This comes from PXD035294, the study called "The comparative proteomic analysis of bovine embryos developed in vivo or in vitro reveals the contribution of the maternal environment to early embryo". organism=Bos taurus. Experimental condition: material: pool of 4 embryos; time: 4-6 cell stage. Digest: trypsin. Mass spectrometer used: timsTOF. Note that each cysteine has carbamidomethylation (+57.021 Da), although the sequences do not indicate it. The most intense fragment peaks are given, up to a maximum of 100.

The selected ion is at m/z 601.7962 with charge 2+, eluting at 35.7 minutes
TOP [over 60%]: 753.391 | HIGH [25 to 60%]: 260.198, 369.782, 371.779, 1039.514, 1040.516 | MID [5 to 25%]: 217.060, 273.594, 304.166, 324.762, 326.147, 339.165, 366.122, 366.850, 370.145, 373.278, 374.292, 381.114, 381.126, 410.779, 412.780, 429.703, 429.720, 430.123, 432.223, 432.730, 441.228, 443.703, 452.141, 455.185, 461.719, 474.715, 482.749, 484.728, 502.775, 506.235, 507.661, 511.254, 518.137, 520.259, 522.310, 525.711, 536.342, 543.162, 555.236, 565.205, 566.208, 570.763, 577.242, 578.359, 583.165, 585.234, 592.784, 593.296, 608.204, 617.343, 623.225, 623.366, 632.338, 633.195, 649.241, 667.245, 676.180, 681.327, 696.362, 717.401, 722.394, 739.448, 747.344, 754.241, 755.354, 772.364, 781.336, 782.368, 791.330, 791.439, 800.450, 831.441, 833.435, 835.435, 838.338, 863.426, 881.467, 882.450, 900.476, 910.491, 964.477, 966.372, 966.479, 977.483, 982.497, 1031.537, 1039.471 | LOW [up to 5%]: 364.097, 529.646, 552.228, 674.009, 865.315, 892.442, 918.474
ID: YGTQGCYLLK
Reliability: confident, 99%
Also possible: -
Mass error: -1.9 ppm; Measured neutral mass: 1201.578 Da
Assigned peaks: 753.391 y(6); 260.198 y(2); 1039.514 y(9); 696.362 y(5); 667.245 b(6); 536.342 y(4); 373.278 y(3); 982.497 y(8); 964.477 y(8)-H2O; 482.749 y(8)-H2O^2; 511.254 y(9)-H2O^2; 592.784 prec-H2O^2; 441.228 y(7)^2; 520.259 y(9)^2; 649.241 b(6)-H2O